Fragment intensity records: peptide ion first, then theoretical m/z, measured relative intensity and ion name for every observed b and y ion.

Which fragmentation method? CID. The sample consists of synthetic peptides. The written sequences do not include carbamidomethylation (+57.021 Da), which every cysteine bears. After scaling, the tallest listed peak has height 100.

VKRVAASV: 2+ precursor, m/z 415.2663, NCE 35
730.457  10% (y(7))
712.446  19% (b(7))
625.414  58% (b(6))
602.362  32% (y(6))
554.377  28% (b(5))
483.340  8% (b(4))
446.261  3% (y(5))
384.272  12% (b(3))
365.732  100% (y(7) 2+)
356.727  85% (b(7) 2+)
313.211  17% (b(6) 2+)
277.692  5% (b(5) 2+)
276.155  7% (y(3))
242.174  2% (b(4) 2+)
228.171  4% (b(2))
205.118  31% (y(2))

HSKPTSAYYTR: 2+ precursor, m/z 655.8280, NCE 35
1173.590  8% (y(10))
1086.558  30% (y(9))
958.463  100% (y(8))
861.410  2% (y(7))
760.362  2% (y(6))
673.330  2% (y(5))
638.326  22% (b(6))
602.293  3% (y(4))
587.299  19% (y(10) 2+)
543.783  24% (y(9) 2+)
479.735  5% (y(8) 2+)
353.193  8% (b(3))
225.098  17% (b(2))

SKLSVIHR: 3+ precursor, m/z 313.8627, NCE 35
611.362  3% (y(5))
524.330  9% (y(4))
515.319  28% (b(5))
426.774  10% (y(7) 2+)
425.262  33% (y(3))
416.250  8% (b(4))
383.235  6% (b(7) 2+)
362.727  100% (y(6) 2+)
329.218  3% (b(3))
306.185  16% (y(5) 2+)
262.669  10% (y(4) 2+)
258.163  2% (b(5) 2+)
216.134  14% (b(2))
213.135  17% (y(3) 2+)
175.119  30% (y(1))
156.593  15% (y(2) 2+)

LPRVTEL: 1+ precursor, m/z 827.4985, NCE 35
714.414  100% (y(6))
696.404  69% (b(6))
617.362  47% (y(5))
567.361  6% (b(5))
466.314  5% (b(4))
367.245  9% (b(3))

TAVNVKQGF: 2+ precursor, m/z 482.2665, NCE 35
862.478  4% (y(8))
798.447  13% (b(8))
791.441  79% (y(7))
741.425  14% (b(7))
692.373  100% (y(6))
613.367  4% (b(6))
578.330  30% (y(5))
431.743  3% (y(8) 2+)
399.727  3% (b(8) 2+)
396.224  73% (y(7) 2+)
386.203  17% (b(4))
351.166  21% (y(3))
346.690  2% (y(6) 2+)
289.668  1% (y(5) 2+)
272.160  29% (b(3))
240.134  6% (y(4) 2+)
223.108  11% (y(2))
173.092  37% (b(2))
166.086  13% (y(1))

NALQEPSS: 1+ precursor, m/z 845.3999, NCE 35
740.357  9% (b(7))
731.357  1% (y(7))
660.320  12% (y(6))
653.325  2% (b(6))
556.273  100% (b(5))
547.236  10% (y(5))
427.230  6% (b(4))
419.177  6% (y(4))
299.171  6% (b(3))
290.135  5% (y(3))

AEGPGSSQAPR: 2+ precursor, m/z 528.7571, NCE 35
856.427  9% (y(9))
799.406  4% (y(8))
785.342  4% (b(9))
714.305  2% (b(8))
702.353  3% (y(7))
645.331  5% (y(6))
586.247  1% (b(7))
558.299  10% (y(5))
499.215  4% (b(6))
493.239  6% (y(10) 2+)
471.267  6% (y(4))
428.717  100% (y(9) 2+)
412.183  2% (b(5))
400.206  34% (y(8) 2+)
343.209  8% (y(3))
272.172  11% (y(2))
258.108  1% (b(3))
201.087  4% (b(2))
175.119  2% (y(1))

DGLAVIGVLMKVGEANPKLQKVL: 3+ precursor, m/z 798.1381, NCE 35
1567.851  1% (b(16))
1453.808  1% (b(15))
1382.771  3% (b(14))
1295.768  2% (y(12))
1253.729  3% (b(13))
1196.707  7% (b(12))
1139.678  3% (y(10))
1097.639  3% (b(11))
1081.622  44% (b(21) 2+)
1054.137  26% (y(20) 2+)
1018.619  51% (y(19) 2+)
1017.574  14% (b(20) 2+)
1010.636  5% (y(9))
969.544  99% (b(10))
953.545  9% (b(19) 2+)
939.599  9% (y(8))
912.542  100% (y(17) 2+)
897.003  2% (b(18) 2+)
884.032  9% (y(16) 2+)
838.503  16% (b(9))
834.497  18% (y(15) 2+)
832.956  2% (b(17) 2+)
825.556  12% (y(7))
784.429  2% (b(16) 2+)
777.955  9% (y(14) 2+)
728.503  3% (y(6))
727.408  2% (b(15) 2+)
725.419  9% (b(8))
712.435  12% (y(13) 2+)
691.889  4% (b(14) 2+)
648.388  5% (y(12) 2+)
627.368  2% (b(13) 2+)
626.351  7% (b(7))
600.408  3% (y(5))
598.854  3% (y(11) 2+)
570.343  4% (y(10) 2+)
569.329  13% (b(6))
549.323  2% (b(11) 2+)
505.821  3% (y(9) 2+)
487.324  2% (y(4))
470.303  3% (y(8) 2+)
456.245  21% (b(5))
413.281  2% (y(7) 2+)
359.265  3% (y(3))
357.177  11% (b(4))
286.140  3% (b(3))

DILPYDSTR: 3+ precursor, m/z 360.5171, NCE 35
478.226  8% (y(4))
439.255  16% (b(4))
426.217  100% (y(7) 2+)
369.674  12% (y(6) 2+)
342.202  52% (b(3))
229.118  96% (b(2))
175.119  12% (y(1))

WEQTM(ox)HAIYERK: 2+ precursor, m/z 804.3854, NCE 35
1305.557  31% (b(10))
1176.514  8% (b(9))
1164.583  42% (y(9))
1063.535  19% (y(8))
1013.451  69% (b(8))
916.500  46% (y(7))
900.367  23% (b(7))
829.330  15% (b(6))
779.441  46% (y(6))
731.333  77% (b(11) 2+)
711.346  27% (y(11) 2+)
708.404  100% (y(5))
692.271  8% (b(5))
646.824  38% (y(10) 2+)
595.320  85% (y(4))
582.795  15% (y(9) 2+)
545.235  15% (b(4))
532.271  8% (y(8) 2+)
507.229  50% (b(8) 2+)
450.687  65% (b(7) 2+)
444.188  15% (b(3))
432.257  27% (y(3))
415.169  12% (b(6) 2+)
316.129  8% (b(2))
303.214  19% (y(2))